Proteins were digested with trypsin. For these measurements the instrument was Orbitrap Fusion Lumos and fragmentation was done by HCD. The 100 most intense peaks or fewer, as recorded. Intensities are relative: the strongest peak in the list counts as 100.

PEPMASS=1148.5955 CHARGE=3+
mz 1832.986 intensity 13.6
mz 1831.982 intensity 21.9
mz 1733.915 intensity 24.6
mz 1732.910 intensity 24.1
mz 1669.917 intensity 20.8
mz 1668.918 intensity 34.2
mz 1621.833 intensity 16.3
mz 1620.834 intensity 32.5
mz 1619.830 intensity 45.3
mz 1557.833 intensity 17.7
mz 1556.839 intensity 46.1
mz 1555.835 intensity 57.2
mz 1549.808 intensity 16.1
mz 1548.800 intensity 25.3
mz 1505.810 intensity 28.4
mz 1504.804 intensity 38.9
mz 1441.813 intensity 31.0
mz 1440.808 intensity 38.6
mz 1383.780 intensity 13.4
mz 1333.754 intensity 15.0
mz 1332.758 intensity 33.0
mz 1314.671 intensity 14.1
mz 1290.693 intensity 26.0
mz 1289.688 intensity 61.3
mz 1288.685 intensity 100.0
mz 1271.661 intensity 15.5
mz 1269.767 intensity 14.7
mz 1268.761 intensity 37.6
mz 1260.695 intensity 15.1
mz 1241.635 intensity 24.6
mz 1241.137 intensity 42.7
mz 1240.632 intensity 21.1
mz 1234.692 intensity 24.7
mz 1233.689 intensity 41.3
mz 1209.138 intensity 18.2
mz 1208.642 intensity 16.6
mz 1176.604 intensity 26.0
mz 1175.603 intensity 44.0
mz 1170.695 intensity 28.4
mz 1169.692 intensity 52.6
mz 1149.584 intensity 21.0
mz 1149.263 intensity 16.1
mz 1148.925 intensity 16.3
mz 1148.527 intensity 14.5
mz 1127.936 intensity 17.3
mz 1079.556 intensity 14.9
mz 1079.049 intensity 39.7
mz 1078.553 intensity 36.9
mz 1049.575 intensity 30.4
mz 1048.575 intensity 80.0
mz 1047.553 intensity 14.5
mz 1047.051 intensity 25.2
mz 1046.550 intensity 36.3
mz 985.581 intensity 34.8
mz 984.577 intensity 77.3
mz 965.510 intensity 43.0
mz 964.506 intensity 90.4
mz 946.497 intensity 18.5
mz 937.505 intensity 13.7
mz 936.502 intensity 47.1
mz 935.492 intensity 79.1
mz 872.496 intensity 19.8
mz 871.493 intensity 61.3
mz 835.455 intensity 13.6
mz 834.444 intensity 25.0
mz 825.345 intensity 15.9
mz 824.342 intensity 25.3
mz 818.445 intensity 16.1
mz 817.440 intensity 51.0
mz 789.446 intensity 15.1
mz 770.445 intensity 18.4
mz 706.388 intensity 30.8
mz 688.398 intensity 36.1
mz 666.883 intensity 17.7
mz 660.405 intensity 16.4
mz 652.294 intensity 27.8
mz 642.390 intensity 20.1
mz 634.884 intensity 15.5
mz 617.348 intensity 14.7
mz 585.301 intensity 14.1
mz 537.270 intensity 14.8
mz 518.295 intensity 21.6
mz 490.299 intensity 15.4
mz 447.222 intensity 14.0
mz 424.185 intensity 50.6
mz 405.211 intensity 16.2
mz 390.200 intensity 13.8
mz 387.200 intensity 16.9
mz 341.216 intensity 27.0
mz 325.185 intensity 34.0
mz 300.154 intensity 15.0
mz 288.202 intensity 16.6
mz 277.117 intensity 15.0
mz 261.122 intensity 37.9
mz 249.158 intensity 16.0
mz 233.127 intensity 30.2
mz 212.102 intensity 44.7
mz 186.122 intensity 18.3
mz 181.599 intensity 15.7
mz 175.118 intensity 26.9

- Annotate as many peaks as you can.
  y1 +R (175.118) | y2 +I (288.202) | y6 (706.388) | y7 +Q (834.444) | y8 +T (935.492) | y9 +L (1048.575) | y10 +K[Carbamidomethyl] (1233.689) | y10++ (617.348) | y11 +V (1332.758) | y11++ (666.883) | y13 +GD (1504.804) | y14 +D (1619.830) | y15 +I (1732.910) | y18++ +PYY (1078.553) | y21++ +PNL (1240.632) | b3 +KFE (405.211) | b4 +L (518.295) | b6 +GL (688.398) | b7 +E (817.440) | b8 +F (964.506) | b10 +PN (1175.603) | b11 +L (1288.685) | b13 +PY (1548.800) | y6-CH4SO (642.390) | y7-CH4SO (770.445) | y8-CH4SO (871.493) | y9-CH4SO (984.577) | y10-CH4SO (1169.692) | y11-CH4SO (1268.761) | y11-CH4SO++ (634.884) | y12-CH4SO (1383.780) | y13-CH4SO (1440.808) | y14-CH4SO (1555.835) | y15-CH4SO (1668.918) | y16-CH4SO (1831.982) | y18-CH4SO++ (1046.550) | y21-CH4SO++ (1208.642) | b3-H2O (387.200) | b8-H2O (946.497) | b11-NH3 (1271.661) | a4 (490.299) | a6 (660.405) | a7 (789.446) | a11 (1260.695) | int. PN (212.102) | int. PY-CO (233.127) | int. PY (261.122) | int. FE (277.117) | int. ELG (300.154) | int. PNL (325.185) | int. FEL (390.200) | int. PYY (424.185) | int. FELG (447.222) | int. LPYY (537.270) | int. PNLPY (585.301) | int. PYYID (652.294) | b7 M+1 (818.445) | y7 M+1 (835.455) | y8-CH4SO M+1 (872.496) | y8 M+1 (936.502) | y8 M+2 (937.505) | b8 M+1 (965.510) | y9-CH4SO M+1 (985.581) | y18-CH4SO++ M+1 (1047.051) | y18-CH4SO++ M+2 (1047.553) | y9 M+1 (1049.575) | y18++ M+1 (1079.049) | y18++ M+2 (1079.556) | y10-CH4SO M+1 (1170.695) | b10 M+1 (1176.604) | y21-CH4SO++ M+1 (1209.138) | y10 M+1 (1234.692) | y21++ M+1 (1241.137) | y21++ M+2 (1241.635) | y11-CH4SO M+1 (1269.767) | b11 M+1 (1289.688) | b11 M+2 (1290.693) | y11 M+1 (1333.754) | y13-CH4SO M+1 (1441.813) | y13 M+1 (1505.810) | b13 M+1 (1549.808) | y14-CH4SO M+1 (1556.839) | y14-CH4SO M+2 (1557.833) | y14 M+1 (1620.834) | y14 M+2 (1621.833) | y15-CH4SO M+1 (1669.917) | y15 M+1 (1733.915) | y16-CH4SO M+1 (1832.986)

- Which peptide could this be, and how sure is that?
  KFELGLEFPNLPYYIDGDVK[Carbamidomethyl]LTQSM[Oxidation]AIIR, probability 90%

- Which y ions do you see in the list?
  y1, y2, y6, y7, y8, y9, y10, y11, y13, y14, y15, y18 and y21.

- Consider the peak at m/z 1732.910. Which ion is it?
  The ion y15 gives the peak at m/z 1732.910; it corresponds to the last 15 residues (IDGDVKLTQSMAIIR), charge 1+.

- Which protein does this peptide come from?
  Glutathione S-transferase class-mu 26 kDa isozyme (P08515, Schistosoma japonicum), residues 45 to 73.

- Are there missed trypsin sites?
  1, located after K1.